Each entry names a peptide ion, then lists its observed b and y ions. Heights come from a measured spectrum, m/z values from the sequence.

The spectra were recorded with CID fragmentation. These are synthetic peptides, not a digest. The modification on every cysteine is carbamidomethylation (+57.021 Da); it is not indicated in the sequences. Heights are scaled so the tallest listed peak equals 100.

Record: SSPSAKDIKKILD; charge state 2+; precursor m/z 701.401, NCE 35
634.8823[100%] [b12++]
614.3690[70%] [y11++]
578.3402[53%] [b11++]
673.3151[53%] [b7]
616.4028[11%] [y5]
844.5139[11%] [y7]
521.7982[10%] [b10++]
786.3992[10%] [b8]
488.3079[9%] [y4]
729.4869[9%] [y6]
1042.5891[9%] [b10]
914.4942[8%] [b9]
972.6088[7%] [y8]
1043.6459[6%] [y9]
522.3266[5%] [y9++]
1155.6732[5%] [b11]
558.2882[4%] [b6]
565.8426[4%] [y10++]
247.1288[3%] [y2]
430.1932[2%] [b5]
457.7507[2%] [b9++]
1130.6780[2%] [y10]
1227.7307[2%] [y11]
359.1561[1%] [b4]
360.2129[1%] [y3]
486.8080[1%] [y8++]

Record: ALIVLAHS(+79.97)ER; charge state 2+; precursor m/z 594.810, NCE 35
510.3650[100%] [b5]
581.4021[67%] [b6]
397.2809[63%] [b4]
679.2559[49%] [y5]
792.3400[48%] [y6]
502.7499[47%] [y8++]
298.2125[38%] [b3]
304.1616[38%] [y2]
885.4594[31%] [b8]
446.2079[26%] [y7++]
891.4084[25%] [y7]
471.1599[21%] [y3]
718.4610[18%] [b7]
185.1284[13%] [b2]
608.2188[11%] [y4]
559.2919[7%] [y9++]
1014.5020[7%] [b9]
1004.4925[6%] [y8]
175.1190[4%] [y1]
340.1316[2%] [y5++]

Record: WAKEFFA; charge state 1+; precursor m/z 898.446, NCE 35
809.3981[100%] [b6]
662.3297[47%] [b5]
641.3293[26%] [y5]
515.2612[22%] [b4]
386.2187[6%] [b3]
712.3665[3%] [y6]
258.1237[1%] [b2]

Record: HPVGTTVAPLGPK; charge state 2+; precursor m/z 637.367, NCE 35
1039.6146[100%] [y11]
568.8373[84%] [y12++]
235.1190[47%] [b2]
940.5462[46%] [y10]
511.3239[10%] [y5]
520.3110[7%] [y11++]
582.3610[7%] [y6]
1136.6674[7%] [y12]
782.4771[5%] [y8]
244.1656[4%] [y2]
681.4294[4%] [y7]
334.1874[3%] [b3]
430.7349[3%] [b9++]
593.3042[3%] [b6]
763.4097[3%] [b8]
883.5247[3%] [y9]
1030.5680[3%] [b11]
301.1870[2%] [y3]
391.2088[2%] [b4]
492.2565[2%] [b5]
515.7877[2%] [b11++]
692.3726[2%] [b7]
564.3140[1%] [b12++]
973.5466[1%] [b10]
1127.6207[1%] [b12]

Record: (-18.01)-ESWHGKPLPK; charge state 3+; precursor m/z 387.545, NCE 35
454.3024[100%] [y4]
459.2350[67%] [b8++]
244.1656[54%] [y2]
354.1666[50%] [b6++]
227.6548[48%] [y4++]
320.2130[47%] [y6++]
507.7614[45%] [b9++]
522.2095[40%] [b4]
402.6930[24%] [b7++]
579.2310[20%] [b5]
707.3260[20%] [b6]
357.2496[13%] [y3]
481.7822[13%] [y8++]
147.1128[10%] [y1]
804.3787[10%] [b7]
199.0713[7%] [b2]
917.4628[7%] [b8]
639.4188[4%] [y6]
291.7023[2%] [y5++]
525.2982[2%] [y9++]

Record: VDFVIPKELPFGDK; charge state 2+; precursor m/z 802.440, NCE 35
1030.5568[100%] [y9]
695.3925[36%] [y12++]
362.1711[24%] [b3]
461.2395[16%] [b4]
1143.6409[15%] [y10]
563.2824[13%] [y5]
572.3240[11%] [y10++]
515.7820[9%] [y9++]
574.3235[9%] [b5]
676.3665[9%] [y6]
671.3763[7%] [b6]
752.9059[5%] [y13++]
928.5139[5%] [b8]
933.5040[5%] [y8]
1041.5979[5%] [b9]
621.8583[3%] [y11++]
671.8739[3%] [b12++]
1242.7092[3%] [y11]
569.8290[2%] [b10++]
729.3874[2%] [b13++]
1457.7675[2%] [b13]
319.1612[1%] [y3]
643.3632[1%] [b11++]

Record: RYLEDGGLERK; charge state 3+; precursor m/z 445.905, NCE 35
330.1954[100%] [y6++]
677.3253[46%] [b5]
432.2565[27%] [y3]
433.2558[26%] [b3]
387.7089[23%] [y7++]
562.2984[22%] [b4]
303.2139[15%] [y2]
301.6847[12%] [y5++]
791.3682[12%] [b7]
545.3406[10%] [y4]
595.3016[9%] [b10++]
659.3835[9%] [y6]
273.1739[8%] [y4++]
602.3621[8%] [y5]
774.4105[5%] [y7]
152.1106[4%] [y2++]
320.1717[4%] [b2]
734.3468[3%] [b6]
1033.4949[3%] [b9]
147.1128[2%] [y1]
339.1663[2%] [b5++]
367.6770[2%] [b6++]
396.1878[2%] [b7++]
590.3038[2%] [y10++]
904.4523[2%] [b8]
517.2511[1%] [b9++]

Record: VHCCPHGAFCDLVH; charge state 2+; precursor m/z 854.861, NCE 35
777.3259[100%] [b13++]
727.7917[84%] [b12++]
791.3076[73%] [b6]
736.7971[68%] [y12++]
1553.6447[68%] [b13]
1152.5255[54%] [y10]
805.3265[45%] [y13++]
790.3552[41%] [y6]
918.4138[21%] [y8]
919.3661[20%] [b8]
1341.4922[18%] [b11]
1454.5762[18%] [b12]
397.1653[17%] [b3]
671.2497[17%] [b11++]
557.1959[16%] [b4]
1472.5868[12%] [y12]
1312.5562[11%] [y11]
368.2292[9%] [y3]
643.2868[9%] [y5]
483.2562[8%] [y4]
656.7817[6%] [y11++]
255.1452[5%] [y2]
1055.4728[5%] [y9]
848.3290[4%] [b7]
424.6682[3%] [b7++]
528.2400[3%] [y9++]
576.7664[3%] [y10++]
654.2487[3%] [b5]
1226.4652[3%] [b10]
431.1998[2%] [y7++]
533.7209[2%] [b9++]
613.7363[2%] [b10++]
1066.4346[2%] [b9]

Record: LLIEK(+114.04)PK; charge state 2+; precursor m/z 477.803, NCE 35
728.4301[100%] [y5]
615.3461[42%] [y4]
227.1754[40%] [b2]
364.7187[27%] [y5++]
486.3035[16%] [y3]
711.4399[9%] [b5]
340.2595[8%] [b3]
244.1656[7%] [y2]
421.2607[7%] [y6++]
841.5142[4%] [y6]
356.2236[2%] [b5++]